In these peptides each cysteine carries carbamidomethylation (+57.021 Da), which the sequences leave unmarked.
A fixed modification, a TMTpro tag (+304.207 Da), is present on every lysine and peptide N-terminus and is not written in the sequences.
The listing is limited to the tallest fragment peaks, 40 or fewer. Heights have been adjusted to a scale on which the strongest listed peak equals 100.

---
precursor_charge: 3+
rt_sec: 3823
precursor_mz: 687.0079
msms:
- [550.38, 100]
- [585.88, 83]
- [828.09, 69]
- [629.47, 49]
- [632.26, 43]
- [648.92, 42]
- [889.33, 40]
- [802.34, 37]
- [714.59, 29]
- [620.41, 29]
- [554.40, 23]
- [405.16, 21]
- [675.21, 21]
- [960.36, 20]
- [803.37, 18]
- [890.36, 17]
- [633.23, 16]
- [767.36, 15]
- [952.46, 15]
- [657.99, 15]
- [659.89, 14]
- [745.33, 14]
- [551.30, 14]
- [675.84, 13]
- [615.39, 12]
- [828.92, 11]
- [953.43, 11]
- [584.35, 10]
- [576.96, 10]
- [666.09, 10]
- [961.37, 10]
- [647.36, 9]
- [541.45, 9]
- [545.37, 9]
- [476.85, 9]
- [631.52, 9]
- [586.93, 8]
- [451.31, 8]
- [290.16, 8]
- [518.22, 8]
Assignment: ISDFGQM[Oxidation]ASGLNIDDR
Estimated confidence: high, 99%
Other candidates: none
Modifications: oxidation on M7
Calculated monoisotopic mass: 2058.0013 Da
Source protein: Microtubule-associated protein 2 (MAP2, P11137)
Species: Homo sapiens
Measured neutral mass: 2058.002 Da
Fragment matches: y2+ = 290.16, y3+ = 405.16, y4+ = 518.22, y10-H2O++ = 545.37, b7++ = 550.38, y10++ = 554.40, b8-H2O++ = 576.96, b8++ = 585.88, b3+ or b9-H2O++ = 620.41, b9++ = 629.47, y5+ = 632.26, y5+ iso1 = 633.23, b10-H2O++ = 648.92, b10++ = 657.99, b11++ = 714.59, y6+ = 745.33, b4+ = 767.36, y7+ = 802.34, y7+ iso1 = 803.37, b13++ = 828.09, y8+ = 889.33, y8+ iso1 = 890.36, b6+ = 952.46, b6+ iso1 = 953.43, y9+ = 960.36, y9+ iso1 = 961.37

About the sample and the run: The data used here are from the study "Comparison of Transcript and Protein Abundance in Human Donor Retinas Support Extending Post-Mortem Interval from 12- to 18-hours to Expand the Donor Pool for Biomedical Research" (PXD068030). Sample organism: Homo sapiens. Experimental condition: material: retina (macular punch inferior to fovea); mixed in multiplex: post-mortem interval 12 h and 18 h, 7 donors; fraction: high pH fraction 22% acetonitrile. Proteins were proteolysed with trypsin. Fragmentation was carried out by CID, with Orbitrap Eclipse as the instrument. Fragments were measured at unit resolution, so match them within 0.5 m/z.